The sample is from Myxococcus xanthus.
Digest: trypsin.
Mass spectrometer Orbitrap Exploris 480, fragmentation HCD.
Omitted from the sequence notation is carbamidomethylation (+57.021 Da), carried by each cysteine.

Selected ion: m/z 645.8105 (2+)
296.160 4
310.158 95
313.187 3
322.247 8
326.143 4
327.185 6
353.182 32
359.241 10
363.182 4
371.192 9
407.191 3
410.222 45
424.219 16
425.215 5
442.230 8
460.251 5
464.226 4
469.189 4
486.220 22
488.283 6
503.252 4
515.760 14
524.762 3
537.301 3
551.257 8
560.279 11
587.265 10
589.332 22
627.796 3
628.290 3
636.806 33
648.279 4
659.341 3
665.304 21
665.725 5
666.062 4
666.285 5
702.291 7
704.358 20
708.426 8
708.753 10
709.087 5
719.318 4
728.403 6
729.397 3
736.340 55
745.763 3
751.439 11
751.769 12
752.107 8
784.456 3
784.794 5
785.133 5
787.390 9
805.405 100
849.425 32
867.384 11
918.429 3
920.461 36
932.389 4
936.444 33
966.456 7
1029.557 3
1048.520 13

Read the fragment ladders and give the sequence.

The precursor ion (m/z 645.8105, charge 2+) has a neutral mass of 1289.606 Da.

Reading from the C-terminal end, the y series starts at water plus a proton (19.018):
y 359.241: +340.223 = an unresolved gap
y 488.283: +129.042 = E
y 589.332: +101.049 = T
y 704.358: +115.026 = D
y 805.405: +101.047 = T
y 936.444: +131.039 = M
From the last y ion up to MH+: 354.17 = K(+226.08)

b fragments, read from the N-terminus, starting with one proton (1.007):
b 486.220: +485.213 = an unresolved gap
b 587.265: +101.045 = T
b 702.291: +115.026 = D
b 932.389: +230.098 = maybe E + T, or M + V; order not shown
Final b -> MH+ less water: 340.21 = an unresolved gap

From these steps alone: K(+226.08)MTDTE<gap 340.223>.

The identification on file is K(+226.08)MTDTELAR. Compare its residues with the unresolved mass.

The gap of 340.223 is LAR, calculated 340.222.
The whole peptide comes to 1289.611 Da, against 1289.606 measured.

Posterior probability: 90%
Annotation:
327.185,a1
359.241,y3
469.189,b2-NH3
486.220,b2
488.283,y4
587.265,b3
589.332,y5
636.806,precursor-H2O^2
702.291,b4
704.358,y6
787.390,y7-H2O
805.405,y7
918.429,y8-H2O
932.389,b6
936.444,y8